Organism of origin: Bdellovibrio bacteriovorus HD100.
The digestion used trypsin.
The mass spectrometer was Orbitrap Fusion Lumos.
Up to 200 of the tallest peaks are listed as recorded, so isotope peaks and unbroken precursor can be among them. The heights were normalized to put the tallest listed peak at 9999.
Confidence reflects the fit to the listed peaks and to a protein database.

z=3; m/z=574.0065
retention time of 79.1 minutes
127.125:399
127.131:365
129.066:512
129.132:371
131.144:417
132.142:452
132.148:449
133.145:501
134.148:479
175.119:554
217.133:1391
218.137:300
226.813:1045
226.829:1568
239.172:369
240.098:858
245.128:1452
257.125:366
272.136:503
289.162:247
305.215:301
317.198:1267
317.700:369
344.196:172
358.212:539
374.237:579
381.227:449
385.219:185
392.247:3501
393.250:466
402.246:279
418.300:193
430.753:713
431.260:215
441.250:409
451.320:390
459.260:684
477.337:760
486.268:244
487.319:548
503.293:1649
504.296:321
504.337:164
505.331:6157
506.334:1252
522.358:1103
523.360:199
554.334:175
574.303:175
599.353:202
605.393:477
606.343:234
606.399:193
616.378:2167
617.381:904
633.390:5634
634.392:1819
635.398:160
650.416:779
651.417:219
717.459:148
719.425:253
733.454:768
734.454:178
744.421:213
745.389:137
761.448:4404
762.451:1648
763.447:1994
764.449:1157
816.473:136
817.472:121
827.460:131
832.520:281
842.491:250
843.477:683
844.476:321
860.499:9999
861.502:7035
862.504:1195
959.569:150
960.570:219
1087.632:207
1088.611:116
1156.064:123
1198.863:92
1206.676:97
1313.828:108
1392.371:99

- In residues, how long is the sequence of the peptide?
  12 residues.

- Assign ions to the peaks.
  y1 at 175.119, y2 at 289.162, y3 at 402.246, y4 at 503.293, y5 at 616.378, y6 at 763.447, y7 at 860.499, y7++ at 430.753, y8 at 959.569, y9 at 1087.632, b1 at 392.247, b2 at 505.331, b3 at 633.390, b4 at 761.448, y2-NH3 at 272.136, y3-NH3 at 385.219, y4-NH3 at 486.268, y5-NH3 at 599.353, b2-H2O at 487.319, b4-NH3 at 744.421, a2 at 477.337, a3 at 605.393, a4 at 733.454, int PF-CO at 217.133, int PF at 245.128, int QQ at 257.125, int VPF at 344.196, int PFI at 358.212, int PFIT at 459.260, tag ion at 305.215, reporter at 127.125, reporter at 127.131, reporter at 129.132, reporter at 131.144, reporter at 132.142, reporter at 132.148, reporter at 133.145, reporter at 134.148, int PF-CO isotope at 218.137, b1 isotope at 393.250, y4 isotope at 504.296, b2 isotope at 506.334, a3 isotope at 606.399, y5 isotope at 617.381, b3 isotope at 634.392, b3 2nd isotope at 635.398, a4 isotope at 734.454, b4 isotope at 762.451, y6 isotope at 764.449, y7 isotope at 861.502, y7 2nd isotope at 862.504

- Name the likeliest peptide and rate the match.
  * (+304.21)-SIQQVPFITLNR, 0.99